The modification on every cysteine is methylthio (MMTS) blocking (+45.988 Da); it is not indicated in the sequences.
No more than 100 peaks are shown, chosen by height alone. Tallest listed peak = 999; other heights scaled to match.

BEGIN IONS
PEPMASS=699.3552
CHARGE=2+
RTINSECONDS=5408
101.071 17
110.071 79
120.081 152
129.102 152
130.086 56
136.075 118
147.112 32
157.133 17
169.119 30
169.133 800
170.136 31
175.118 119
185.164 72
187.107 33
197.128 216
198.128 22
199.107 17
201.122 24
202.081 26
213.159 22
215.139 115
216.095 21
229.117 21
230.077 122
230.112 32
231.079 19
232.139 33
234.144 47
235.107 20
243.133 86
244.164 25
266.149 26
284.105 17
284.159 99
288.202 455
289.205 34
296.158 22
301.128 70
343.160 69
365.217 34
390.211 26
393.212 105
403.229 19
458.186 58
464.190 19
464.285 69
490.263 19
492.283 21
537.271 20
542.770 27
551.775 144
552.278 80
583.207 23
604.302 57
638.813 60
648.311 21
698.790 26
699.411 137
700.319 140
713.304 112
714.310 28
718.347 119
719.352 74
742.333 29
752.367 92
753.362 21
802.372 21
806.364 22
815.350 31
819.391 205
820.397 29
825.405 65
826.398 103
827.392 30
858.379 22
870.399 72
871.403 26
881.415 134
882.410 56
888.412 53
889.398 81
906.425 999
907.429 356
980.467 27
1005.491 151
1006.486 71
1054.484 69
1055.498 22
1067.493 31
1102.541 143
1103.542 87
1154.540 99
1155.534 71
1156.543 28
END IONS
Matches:
1) [Gln->pyro-Glu]-QALPVSTNNSDLR	confident
Calculated mass: 1396.6947 Da | Share of listed intensity explained: 61% | Bond coverage: 10 of 12 | Source protein: tRNA (34-2'-O)-methyltransferase regulator RTT10 (RTT10, Q08924) | Taxon: Saccharomyces cerevisiae
Ions assigned: immonium Q 101.071, internal-PV-CO 169.133, internal-PV-CO iso1 170.136, y1 175.118, internal-VS 187.107, internal-PV 197.128, internal-DL-CO 201.122, internal-NS 202.081, internal-DL 229.117, internal-PVS-H2O 266.149, internal-PVS 284.159, y2 288.202, y2 iso1 289.205, b3 296.158, a4 365.217, b4 393.212, y3 403.229, a5 464.285, y4 490.263, b5 492.283, y10-H2O 2+ 542.770, y10 2+ 551.775, y10 2+ iso1 552.278, y5 604.302, y6 718.347, y6 iso1 719.352, y7-NH3 802.372, y7 819.391, y7 iso1 820.397, y8-H2O 888.412, y8-NH3 889.398, y8 906.425, y8 iso1 907.429, y9 1005.491, y9 iso1 1006.486, y10 1102.541, y10 iso1 1103.542

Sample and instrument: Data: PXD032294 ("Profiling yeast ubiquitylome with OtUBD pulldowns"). The specimen is from Saccharomyces cerevisiae. Sample details: material: whole cell lysate, affinity pulldown eluate; medium: YPD; time: mid-exponential phase. Protease for the digest: trypsin. Acquisition instrument: Q Exactive.